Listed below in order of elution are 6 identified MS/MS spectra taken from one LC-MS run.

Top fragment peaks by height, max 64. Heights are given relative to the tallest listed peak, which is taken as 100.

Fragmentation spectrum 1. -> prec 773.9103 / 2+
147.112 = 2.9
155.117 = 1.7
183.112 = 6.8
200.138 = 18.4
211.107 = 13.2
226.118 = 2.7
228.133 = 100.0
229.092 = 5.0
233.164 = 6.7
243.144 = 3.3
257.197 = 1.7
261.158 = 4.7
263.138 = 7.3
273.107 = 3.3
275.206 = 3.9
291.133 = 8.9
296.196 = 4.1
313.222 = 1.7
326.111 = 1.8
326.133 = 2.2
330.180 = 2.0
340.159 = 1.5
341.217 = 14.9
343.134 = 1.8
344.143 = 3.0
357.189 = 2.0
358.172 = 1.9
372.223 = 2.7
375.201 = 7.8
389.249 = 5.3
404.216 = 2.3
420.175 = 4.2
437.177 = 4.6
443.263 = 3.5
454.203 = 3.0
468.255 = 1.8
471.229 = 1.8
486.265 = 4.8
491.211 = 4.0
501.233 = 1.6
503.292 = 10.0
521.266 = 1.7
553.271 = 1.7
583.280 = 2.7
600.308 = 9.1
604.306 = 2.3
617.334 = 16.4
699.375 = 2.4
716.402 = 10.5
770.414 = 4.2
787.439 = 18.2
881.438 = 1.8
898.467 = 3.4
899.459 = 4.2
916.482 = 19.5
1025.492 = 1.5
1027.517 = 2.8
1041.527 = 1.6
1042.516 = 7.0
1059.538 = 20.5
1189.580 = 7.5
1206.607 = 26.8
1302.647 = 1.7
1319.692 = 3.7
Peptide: INIFE[+14.0157]EAVNNNKK - probable, 90%
Precursor error: -5.9 ppm
Bonds covered: 11 of 12
Species: Flavobacterium johnsoniae
Measured neutral mass: 1545.806 Da
Peaks accounted for: 147.112 is y1+; 200.138 is a2+; 211.107 is b2-NH3+; 228.133 is b2+; 229.092 is internal NN; 233.164 is internal IF-CO; 243.144 is internal NK; 257.197 is y2-H2O+; 261.158 is internal IF; 263.138 is internal FE[+14.0157]-CO; 273.107 is internal E[+14.0157]E; 275.206 is y2+; 291.133 is internal FE[+14.0157]; 313.222 is a3+; 326.133 is internal E[+14.0157]EA-H2O; 341.217 is b3+; 343.134 is internal NNN; 344.143 is internal E[+14.0157]EA; 357.189 is internal NNK; 372.223 is y3-NH3+; 375.201 is internal NIF; 389.249 is y3+; 404.216 is internal IFE[+14.0157]; 420.175 is internal FE[+14.0157]E; 471.229 is internal NNNK; 486.265 is y4-NH3+; 491.211 is internal FE[+14.0157]EA; 503.292 is y4+; 521.266 is y9-H2O++; 600.308 is y5-NH3+; 617.334 is y5+; 699.375 is y6-NH3+; 716.402 is y6+; 770.414 is y7-NH3+; 787.439 is y7+; 898.467 is y8-H2O+; 899.459 is y8-NH3+; 916.482 is y8+; 1041.527 is y9-H2O+; 1042.516 is y9-NH3+; 1059.538 is y9+; 1189.580 is y10-NH3+; 1206.607 is y10+; 1319.692 is y11+

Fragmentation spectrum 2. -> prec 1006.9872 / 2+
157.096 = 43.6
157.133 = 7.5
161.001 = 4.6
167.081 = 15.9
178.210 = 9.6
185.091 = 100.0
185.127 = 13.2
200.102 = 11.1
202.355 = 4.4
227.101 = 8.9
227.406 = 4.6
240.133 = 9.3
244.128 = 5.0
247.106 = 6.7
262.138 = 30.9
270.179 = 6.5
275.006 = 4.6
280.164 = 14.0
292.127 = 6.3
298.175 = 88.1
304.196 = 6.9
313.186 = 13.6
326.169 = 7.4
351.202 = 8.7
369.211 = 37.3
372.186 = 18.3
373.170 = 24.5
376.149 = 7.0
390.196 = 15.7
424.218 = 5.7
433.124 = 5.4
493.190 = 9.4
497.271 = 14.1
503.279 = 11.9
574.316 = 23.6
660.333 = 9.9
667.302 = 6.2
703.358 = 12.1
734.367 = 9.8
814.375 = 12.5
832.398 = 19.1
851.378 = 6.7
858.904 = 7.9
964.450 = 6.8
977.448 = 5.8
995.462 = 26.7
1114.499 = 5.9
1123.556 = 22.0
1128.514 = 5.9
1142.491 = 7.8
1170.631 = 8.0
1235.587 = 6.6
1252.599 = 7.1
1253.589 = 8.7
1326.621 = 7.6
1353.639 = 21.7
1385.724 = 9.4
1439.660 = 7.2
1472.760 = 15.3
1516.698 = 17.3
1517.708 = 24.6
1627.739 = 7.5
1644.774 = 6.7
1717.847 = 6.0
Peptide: [+42.0106]-AALAQYTEKYEEALQDK - probable, 90%
Precursor error: -7.0 ppm
Bonds covered: 14 of 16
Species: Flavobacterium johnsoniae
Measured neutral mass: 2011.960 Da
Peaks accounted for: 157.096 is a2+; 157.133 is internal AL-CO; 167.081 is b2-H2O+; 185.091 is b2+; 185.127 is internal AL; 200.102 is internal AQ; 244.128 is y2-H2O+; 262.138 is y2+; 270.179 is a3+; 280.164 is b3-H2O+; 292.127 is internal QY; 298.175 is b3+; 313.186 is internal LAQ; 351.202 is b4-H2O+; 369.211 is b4+; 372.186 is y3-H2O+; 373.170 is y3-NH3+; 390.196 is y3+; 493.190 is internal YEEA; 497.271 is b5+; 503.279 is y4+; 574.316 is y5+; 660.333 is b6+; 703.358 is y6+; 814.375 is y13-NH3++; 832.398 is y7+; 977.448 is y8-H2O+; 995.462 is y8+; 1123.556 is y9+; 1252.599 is y10+; 1353.639 is y11+; 1439.660 is b12+; 1516.698 is y12+; 1517.708 is y12+ iso1; 1627.739 is y13-NH3+; 1644.774 is y13+

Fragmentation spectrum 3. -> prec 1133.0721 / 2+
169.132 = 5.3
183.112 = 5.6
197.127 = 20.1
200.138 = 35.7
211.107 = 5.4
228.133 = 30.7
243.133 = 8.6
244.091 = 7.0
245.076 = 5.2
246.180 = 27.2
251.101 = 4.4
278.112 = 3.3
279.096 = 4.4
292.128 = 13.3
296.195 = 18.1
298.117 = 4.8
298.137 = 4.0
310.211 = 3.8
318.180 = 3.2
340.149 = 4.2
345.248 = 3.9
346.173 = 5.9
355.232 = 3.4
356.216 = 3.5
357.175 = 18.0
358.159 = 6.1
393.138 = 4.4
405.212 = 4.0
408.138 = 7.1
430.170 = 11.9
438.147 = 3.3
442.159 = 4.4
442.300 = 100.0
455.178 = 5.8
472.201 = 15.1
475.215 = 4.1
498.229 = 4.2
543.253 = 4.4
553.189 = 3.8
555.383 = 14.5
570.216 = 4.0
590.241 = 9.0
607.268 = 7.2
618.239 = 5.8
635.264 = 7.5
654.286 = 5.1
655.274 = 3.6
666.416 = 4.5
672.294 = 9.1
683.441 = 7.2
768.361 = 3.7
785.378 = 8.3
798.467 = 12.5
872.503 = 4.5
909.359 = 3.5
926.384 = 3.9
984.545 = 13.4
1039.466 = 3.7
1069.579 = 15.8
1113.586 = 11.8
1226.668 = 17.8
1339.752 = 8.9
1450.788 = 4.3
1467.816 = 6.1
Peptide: NLEDYYQILEWN[+0.9840]QLPVVK - confident, 99%
Precursor error: -3.0 ppm
Bonds covered: 15 of 17
Species: Flavobacterium johnsoniae
Measured neutral mass: 2264.130 Da
Peaks accounted for: 169.132 is internal PV-CO; 197.127 is internal PV; 200.138 is a2+; 211.107 is b2-NH3+; 228.133 is b2+; 243.133 is internal LE; 244.091 is internal N[+0.9840]Q; 245.076 is internal ED; 246.180 is y2+; 251.101 is internal DY-CO; 279.096 is internal DY; 292.128 is internal YQ; 296.195 is internal PVV; 310.211 is internal LPV; 340.149 is b3-NH3+; 345.248 is y3+; 355.232 is internal QIL; 356.216 is internal ILE; 357.175 is b3+; 358.159 is internal LED; 405.212 is internal YQI; 408.138 is internal EDY; 430.170 is internal WN[+0.9840]Q; 442.159 is internal DYY; 442.300 is y4+; 455.178 is b4-NH3+; 472.201 is b4+; 543.253 is internal WN[+0.9840]QL; 555.383 is y5+; 570.216 is internal DYYQ; 607.268 is a5+; 618.239 is b5-NH3+; 635.264 is b5+; 666.416 is y6-NH3+; 683.441 is y6+; 798.467 is y7+; 909.359 is b7-NH3+; 926.384 is b7+; 984.545 is y8+; 1039.466 is b8+; 1113.586 is y9+; 1226.668 is y10+; 1339.752 is y11+; 1450.788 is y12-NH3+; 1467.816 is y12+

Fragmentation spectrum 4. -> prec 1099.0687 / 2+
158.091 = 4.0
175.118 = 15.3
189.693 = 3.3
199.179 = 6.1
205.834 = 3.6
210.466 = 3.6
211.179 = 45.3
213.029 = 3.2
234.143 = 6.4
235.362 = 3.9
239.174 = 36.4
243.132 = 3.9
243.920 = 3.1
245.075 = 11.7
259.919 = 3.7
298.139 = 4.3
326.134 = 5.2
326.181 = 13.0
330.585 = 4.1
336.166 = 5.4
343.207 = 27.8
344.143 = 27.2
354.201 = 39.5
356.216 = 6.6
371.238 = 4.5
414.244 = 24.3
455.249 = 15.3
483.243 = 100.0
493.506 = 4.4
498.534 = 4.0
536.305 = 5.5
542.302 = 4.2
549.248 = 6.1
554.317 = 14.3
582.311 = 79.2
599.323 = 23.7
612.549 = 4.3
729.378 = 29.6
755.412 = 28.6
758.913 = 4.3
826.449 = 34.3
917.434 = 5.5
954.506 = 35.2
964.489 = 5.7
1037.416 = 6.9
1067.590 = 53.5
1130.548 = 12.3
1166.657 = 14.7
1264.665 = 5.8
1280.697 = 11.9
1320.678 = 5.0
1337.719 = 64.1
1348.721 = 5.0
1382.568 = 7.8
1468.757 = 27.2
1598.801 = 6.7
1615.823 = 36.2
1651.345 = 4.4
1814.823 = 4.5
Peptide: [+26.0157]-LVDEVFMGNVIQAGVGQAPAR - probable, 90%
Precursor error: -6.0 ppm
Bonds covered: 17 of 20
Species: Flavobacterium johnsoniae
Measured neutral mass: 2196.123 Da
Peaks accounted for: 158.091 is y1-NH3+; 175.118 is y1+; 211.179 is a2+; 239.174 is b2+; 245.075 is internal DE; 326.134 is internal VDE-H2O; 326.181 is y3-NH3+; 343.207 is y3+; 344.143 is internal VDE; 354.201 is b3+; 414.244 is y4+; 455.249 is a4+; 483.243 is b4+; 542.302 is y5+; 554.317 is a5+; 582.311 is b5+; 599.323 is y6+; 729.378 is b6+; 755.412 is y8+; 826.449 is y9+; 917.434 is b8+; 954.506 is y10+; 1067.590 is y11+; 1130.548 is b10+; 1166.657 is y12+; 1280.697 is y13+; 1337.719 is y14+; 1468.757 is y15+; 1615.823 is y16+

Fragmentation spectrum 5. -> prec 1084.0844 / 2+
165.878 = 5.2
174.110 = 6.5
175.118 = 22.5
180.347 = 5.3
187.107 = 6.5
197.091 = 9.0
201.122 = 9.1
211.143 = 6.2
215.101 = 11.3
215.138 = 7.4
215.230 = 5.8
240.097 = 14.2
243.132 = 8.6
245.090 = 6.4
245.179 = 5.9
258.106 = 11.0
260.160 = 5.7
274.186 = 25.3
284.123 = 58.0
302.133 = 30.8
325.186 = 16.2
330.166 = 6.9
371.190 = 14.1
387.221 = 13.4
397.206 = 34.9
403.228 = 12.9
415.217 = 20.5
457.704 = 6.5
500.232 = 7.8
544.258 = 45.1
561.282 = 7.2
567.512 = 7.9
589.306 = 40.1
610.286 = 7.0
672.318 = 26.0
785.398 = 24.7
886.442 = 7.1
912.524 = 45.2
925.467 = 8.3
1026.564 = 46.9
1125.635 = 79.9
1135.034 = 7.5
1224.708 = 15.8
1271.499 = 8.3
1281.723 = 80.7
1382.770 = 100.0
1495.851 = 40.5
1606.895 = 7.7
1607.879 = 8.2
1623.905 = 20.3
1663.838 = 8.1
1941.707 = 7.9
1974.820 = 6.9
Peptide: [+26.0157]-TSSLEQLTGVVNPLIWEVR - probable, 90%
Precursor error: -6.6 ppm
Bonds covered: 15 of 18
Species: Flavobacterium johnsoniae
Measured neutral mass: 2166.154 Da
Peaks accounted for: 175.118 is y1+; 187.107 is a2+; 197.091 is b2-H2O+; 201.122 is internal SL; 211.143 is internal PL; 215.101 is b2+; 215.138 is internal LT; 240.097 is internal EQ-H2O; 243.132 is internal LE; 258.106 is internal EQ; 274.186 is y2+; 284.123 is b3-H2O+; 302.133 is b3+; 325.186 is internal NPL; 330.166 is internal SLE; 371.190 is internal LEQ; 387.221 is a4+; 397.206 is b4-H2O+; 403.228 is y3+; 415.217 is b4+; 544.258 is b5+; 589.306 is y4+; 672.318 is b6+; 785.398 is b7+; 886.442 is b8+; 912.524 is y7+; 1026.564 is y8+; 1125.635 is y9+; 1224.708 is y10+; 1281.723 is y11+; 1382.770 is y12+; 1495.851 is y13+; 1606.895 is y14-NH3+; 1623.905 is y14+

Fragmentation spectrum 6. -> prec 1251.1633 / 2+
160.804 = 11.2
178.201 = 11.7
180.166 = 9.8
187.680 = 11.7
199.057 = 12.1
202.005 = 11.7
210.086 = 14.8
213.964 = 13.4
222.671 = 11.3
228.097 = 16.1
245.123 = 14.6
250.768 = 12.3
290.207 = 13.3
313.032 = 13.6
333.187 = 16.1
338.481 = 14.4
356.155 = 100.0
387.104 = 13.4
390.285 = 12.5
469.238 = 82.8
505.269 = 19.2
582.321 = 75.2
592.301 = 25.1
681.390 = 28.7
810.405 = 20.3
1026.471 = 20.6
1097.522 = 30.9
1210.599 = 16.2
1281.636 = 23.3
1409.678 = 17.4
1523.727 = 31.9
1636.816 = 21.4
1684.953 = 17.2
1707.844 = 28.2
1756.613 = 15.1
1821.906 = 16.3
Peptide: [+42.0106]-NAQLLVLAINQALASEAFSTAGTR - probable, 90%
Precursor error: -6.6 ppm
Bonds covered: 17 of 23
Species: Flavobacterium johnsoniae
Measured neutral mass: 2500.312 Da
Peaks accounted for: 210.086 is b2-H2O+; 228.097 is b2+; 333.187 is y3+; 356.155 is b3+; 469.238 is b4+; 505.269 is y5+; 582.321 is b5+; 592.301 is y6+; 681.390 is b6+; 810.405 is y8+; 1026.471 is y10+; 1097.522 is y11+; 1210.599 is y12+; 1281.636 is y13+; 1409.678 is y14+; 1523.727 is y15+; 1636.816 is y16+; 1707.844 is y17+

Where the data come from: Sampled organism(s): Flavobacterium johnsoniae UW101. Digestion enzyme: trypsin. Spectra from Orbitrap Fusion Lumos.